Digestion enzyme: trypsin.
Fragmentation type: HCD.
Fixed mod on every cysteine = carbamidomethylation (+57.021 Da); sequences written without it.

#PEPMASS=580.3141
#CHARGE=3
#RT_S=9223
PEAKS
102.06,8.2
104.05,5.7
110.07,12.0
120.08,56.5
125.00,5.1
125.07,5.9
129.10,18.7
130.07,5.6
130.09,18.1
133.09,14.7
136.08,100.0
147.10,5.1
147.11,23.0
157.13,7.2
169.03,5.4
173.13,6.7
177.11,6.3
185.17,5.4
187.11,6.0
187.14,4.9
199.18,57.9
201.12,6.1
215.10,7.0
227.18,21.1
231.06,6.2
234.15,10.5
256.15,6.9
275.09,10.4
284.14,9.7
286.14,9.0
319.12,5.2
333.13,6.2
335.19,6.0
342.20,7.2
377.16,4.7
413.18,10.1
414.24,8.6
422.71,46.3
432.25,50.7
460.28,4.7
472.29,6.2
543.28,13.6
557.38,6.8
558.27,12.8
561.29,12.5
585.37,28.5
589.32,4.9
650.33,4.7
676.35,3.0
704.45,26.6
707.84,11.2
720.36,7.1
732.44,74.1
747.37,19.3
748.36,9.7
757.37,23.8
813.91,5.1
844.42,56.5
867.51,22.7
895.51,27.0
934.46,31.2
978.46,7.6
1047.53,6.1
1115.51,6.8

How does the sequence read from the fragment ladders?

Converting the precursor at m/z 580.3141 (3+) to neutral mass gives 1737.920 Da.

Stepping through the y ions from the C-terminus, beginning from water plus a proton (19.018):
y1 147.11: +128.09 = K
y2 234.15: +87.04 = S
y3 335.19: +101.04 = T
y4 432.25: +97.06 = P
y5 561.29: +129.04 = E
y6 747.37: +186.08 = W
y7 844.42: +97.05 = P
Difference between MH+ and the last y ion: 894.51 = a gap, not read here

From a start of one proton (1.007), the b ions read from the N-terminal end:
b? 472.29: +471.28 = a gap, not read here
b? 585.37: +113.08 = L/I
b? 732.44: +147.07 = F
b? 895.51: +163.07 = Y

These steps get as far as <gap 471.28>LFYPWEPTSK, leaving the gaps open. Any L could be I.

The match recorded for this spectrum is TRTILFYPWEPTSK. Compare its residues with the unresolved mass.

The gap of 471.28 is TRTI, calculated 471.281.
Peptide mass: 1737.909 Da (calculated).

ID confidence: 0.99
Ion assignments: 102.06: imm(E); 120.08: imm(F); 129.10: y1-H2O; 130.09: y1-NH3; 136.08: imm(Y); 147.11: y1; 199.18: IL-CO internal; 227.18: IL internal; 234.15: y2; 256.15: PW-CO internal; 284.14: PW internal; 286.14: PTS internal; 335.19: y3; 413.18: PWE internal; 414.24: y4-H2O; 422.71: y7²⁺; 432.25: y4; 472.29: b4; 543.28: y5-H2O; 557.38: a5; 561.29: y5; 585.37: b5; 704.45: a6; 732.44: b6; 747.37: y6; 844.42: y7; 867.51: a7; 895.51: b7